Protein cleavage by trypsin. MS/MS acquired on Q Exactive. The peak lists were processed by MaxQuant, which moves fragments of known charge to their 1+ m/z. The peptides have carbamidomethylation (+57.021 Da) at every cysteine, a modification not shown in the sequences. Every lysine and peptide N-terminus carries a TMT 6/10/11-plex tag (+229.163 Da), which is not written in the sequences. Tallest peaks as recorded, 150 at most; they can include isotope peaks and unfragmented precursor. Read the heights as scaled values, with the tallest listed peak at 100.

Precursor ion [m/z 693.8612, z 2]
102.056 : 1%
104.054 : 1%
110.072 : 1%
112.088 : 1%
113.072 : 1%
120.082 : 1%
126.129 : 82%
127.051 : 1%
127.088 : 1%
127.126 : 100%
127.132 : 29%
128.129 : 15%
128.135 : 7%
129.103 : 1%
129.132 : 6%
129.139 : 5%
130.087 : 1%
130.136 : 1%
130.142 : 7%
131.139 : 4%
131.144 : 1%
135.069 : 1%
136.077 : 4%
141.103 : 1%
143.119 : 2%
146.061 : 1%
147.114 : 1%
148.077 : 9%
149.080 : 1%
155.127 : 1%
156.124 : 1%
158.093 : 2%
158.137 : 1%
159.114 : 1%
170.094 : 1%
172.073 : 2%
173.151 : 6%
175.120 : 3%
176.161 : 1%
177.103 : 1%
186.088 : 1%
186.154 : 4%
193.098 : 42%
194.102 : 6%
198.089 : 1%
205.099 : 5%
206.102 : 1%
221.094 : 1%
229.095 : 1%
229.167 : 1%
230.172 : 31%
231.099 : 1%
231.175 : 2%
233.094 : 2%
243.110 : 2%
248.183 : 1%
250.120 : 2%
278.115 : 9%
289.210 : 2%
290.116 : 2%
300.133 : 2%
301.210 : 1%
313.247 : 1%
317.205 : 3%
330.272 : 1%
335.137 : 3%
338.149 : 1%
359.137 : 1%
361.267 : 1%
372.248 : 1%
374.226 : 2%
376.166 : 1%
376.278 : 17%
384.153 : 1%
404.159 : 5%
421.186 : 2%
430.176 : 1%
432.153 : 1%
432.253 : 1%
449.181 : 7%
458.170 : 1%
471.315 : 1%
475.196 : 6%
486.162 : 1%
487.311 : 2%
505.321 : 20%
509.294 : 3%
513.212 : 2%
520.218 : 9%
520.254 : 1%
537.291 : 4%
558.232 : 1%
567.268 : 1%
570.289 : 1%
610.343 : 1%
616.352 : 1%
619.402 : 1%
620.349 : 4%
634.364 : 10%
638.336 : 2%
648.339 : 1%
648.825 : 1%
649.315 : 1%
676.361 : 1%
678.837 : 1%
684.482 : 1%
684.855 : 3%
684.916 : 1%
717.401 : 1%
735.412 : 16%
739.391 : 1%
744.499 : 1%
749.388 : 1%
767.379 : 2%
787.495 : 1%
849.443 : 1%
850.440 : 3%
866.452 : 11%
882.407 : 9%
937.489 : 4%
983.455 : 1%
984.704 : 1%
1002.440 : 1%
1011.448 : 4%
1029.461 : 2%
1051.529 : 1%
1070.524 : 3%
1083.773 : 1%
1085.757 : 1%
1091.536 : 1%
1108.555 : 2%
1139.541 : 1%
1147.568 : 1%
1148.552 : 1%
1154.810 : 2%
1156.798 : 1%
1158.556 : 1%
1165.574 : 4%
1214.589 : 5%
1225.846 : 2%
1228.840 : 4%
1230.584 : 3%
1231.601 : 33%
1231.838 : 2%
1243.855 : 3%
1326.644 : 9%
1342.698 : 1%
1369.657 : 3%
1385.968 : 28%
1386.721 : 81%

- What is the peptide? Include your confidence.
  SGYTEDEK
ID confidence: 99%
Not ruled out: none close

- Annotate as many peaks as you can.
  * 102.056 = Imm-E
* 126.129 = reporter ion
* 127.126 = reporter ion
* 127.132 = reporter ion
* 128.129 = reporter ion
* 128.135 = reporter ion
* 129.132 = reporter ion
* 129.139 = reporter ion
* 130.136 = reporter ion
* 130.142 = reporter ion
* 131.139 = reporter ion
* 131.144 = reporter ion
* 136.077 = Imm-Y
* 230.172 = cleaved tag
* 231.175 = cleaved tag 13C
* 289.210 = a1
* 317.205 = b1
* 374.226 = b2
* 376.278 = y1
* 487.311 = y2-H2O
* 505.321 = y2
* 509.294 = a3
* 537.291 = b3
* 610.343 = a4
* 620.349 = y3
* 638.336 = b4
* 684.855 = precursor-H2O²⁺
* 739.391 = a5
* 749.388 = y4
* 767.379 = b5
* 850.440 = y5
* 882.407 = b6
* 983.455 = a7
* 1011.448 = b7
* 1070.524 = y7
* 1386.721 = precursor